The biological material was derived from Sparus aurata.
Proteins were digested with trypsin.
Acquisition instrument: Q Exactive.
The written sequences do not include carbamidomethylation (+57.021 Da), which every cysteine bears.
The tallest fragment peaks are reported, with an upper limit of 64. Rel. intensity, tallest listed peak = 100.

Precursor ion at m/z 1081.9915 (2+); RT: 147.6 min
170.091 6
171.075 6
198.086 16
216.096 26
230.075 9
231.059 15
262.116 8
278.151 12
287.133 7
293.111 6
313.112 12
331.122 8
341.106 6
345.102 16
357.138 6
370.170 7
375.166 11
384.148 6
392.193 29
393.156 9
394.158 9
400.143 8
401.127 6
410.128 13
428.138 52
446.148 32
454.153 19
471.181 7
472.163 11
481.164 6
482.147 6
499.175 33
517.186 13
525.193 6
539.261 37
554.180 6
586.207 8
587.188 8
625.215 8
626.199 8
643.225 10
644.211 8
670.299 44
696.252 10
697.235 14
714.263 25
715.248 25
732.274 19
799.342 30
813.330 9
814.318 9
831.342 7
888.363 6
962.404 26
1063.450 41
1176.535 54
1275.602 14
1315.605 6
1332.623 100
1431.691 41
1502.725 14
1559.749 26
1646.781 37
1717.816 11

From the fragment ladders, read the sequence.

The 2+ precursor ion, m/z 1081.9915, has neutral mass 2161.968 Da.

y series, C-terminal end first, starting from the mass of water plus a proton (19.018):
y2 278.151: +259.133 = a gap that fits K + M (order open)
y3 392.193: +114.042 = N
y4 539.261: +147.068 = F
y5 670.299: +131.038 = M
y6 799.342: +129.043 = E
y7 962.404: +163.062 = Y
y8 1063.450: +101.046 = T
y9 1176.535: +113.085 = L/I
y10 1275.602: +99.067 = V
y11 1332.623: +57.021 = G
y12 1431.691: +99.068 = V
y13 1502.725: +71.034 = A
y14 1559.749: +57.024 = G
y15 1646.781: +87.032 = S
y16 1717.816: +71.035 = A
What is left from the last y ion to MH+: 445.16 = a stretch of undetermined residues

With a proton (1.007) as the starting point, the b ladder from the N-terminus reads:
b2 231.059: +230.052 = a mass that would fit D + D
b3 345.102: +114.043 = N
b4 446.148: +101.046 = T
b5 517.186: +71.038 = A
b 732.274: +215.088 = a gap that fits N + T, or Q + S (order open)
b 831.342: +99.068 = V
b 888.363: +57.021 = G

That gives [230.052 Da]NTASGAVGVLTYEMFN[259.133 Da]; these steps do not settle the rest. Any L could be I.

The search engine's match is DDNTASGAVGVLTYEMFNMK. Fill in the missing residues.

230.052 = DD (calculated 230.054)
259.133 = MK (calculated 259.135)
The peptide's calculated mass is 2161.966 Da.

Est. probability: 0.99
Assignments:
1332.623: y11
1176.535: y9
428.138: b4-H2O
670.299: y5
1431.691: y12
1063.450: y8
1646.781: y15
539.261: y4
499.175: b5-H2O
446.148: b4
799.342: y6
392.193: y3
216.096: int. NT
962.404: y7
1559.749: y14
714.263: b8-H2O
715.248: b8-NH3
732.274: b8
198.086: int. NT-H2O
345.102: b3
231.059: b2
1502.725: y13
1275.602: y10
517.186: b5
278.151: y2
313.112: int. DNT-H2O
375.166: y3-NH3
1717.816: y16
643.225: b7-H2O
813.330: b9-H2O
814.318: b9-NH3
394.158: int. TYE
393.156: int. MFN
230.075: int. DN
586.207: b6-H2O
262.116: int. FN
331.122: int. DNT
644.211: b7-NH3
587.188: b6-NH3
831.342: b9
287.133: int. NTA
888.363: b10
293.111: int. YE
1315.605: y11-NH3